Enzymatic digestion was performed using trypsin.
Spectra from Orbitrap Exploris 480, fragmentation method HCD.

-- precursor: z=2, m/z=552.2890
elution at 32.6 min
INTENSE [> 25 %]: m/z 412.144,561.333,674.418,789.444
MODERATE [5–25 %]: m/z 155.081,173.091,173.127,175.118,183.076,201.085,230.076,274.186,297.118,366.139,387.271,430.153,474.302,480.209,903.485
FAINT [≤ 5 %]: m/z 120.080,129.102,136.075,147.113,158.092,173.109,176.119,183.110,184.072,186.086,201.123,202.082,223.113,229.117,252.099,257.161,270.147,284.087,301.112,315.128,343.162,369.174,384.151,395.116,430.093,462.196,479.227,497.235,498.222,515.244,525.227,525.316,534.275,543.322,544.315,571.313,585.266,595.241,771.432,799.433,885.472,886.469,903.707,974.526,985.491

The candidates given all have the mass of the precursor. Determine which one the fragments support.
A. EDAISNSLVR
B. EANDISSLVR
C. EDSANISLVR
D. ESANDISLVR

B.

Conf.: high
Marked peaks: 158.092: y1-NH3, 173.091: a2, 173.127: int. IS-CO, 175.118: y1, 183.076: b2-H2O, 183.110: int. IS-H2O, 186.086: int. AN, 201.085: b2, 201.123: int. IS, 202.082: int. ND-CO, 229.117: int. DI, 230.076: int. ND, 257.161: y2-NH3, 274.186: y2, 297.118: b3-H2O, 301.112: int. AND, 315.128: b3, 343.162: int. NDI, 387.271: y3, 412.144: b4-H2O, 430.153: b4, 474.302: y4, 525.227: b5-H2O, 543.322: y5-H2O, 561.333: y5, 674.418: y6, 771.432: y7-H2O, 789.444: y7, 885.472: y8-H2O, 903.485: y8, 974.526: y9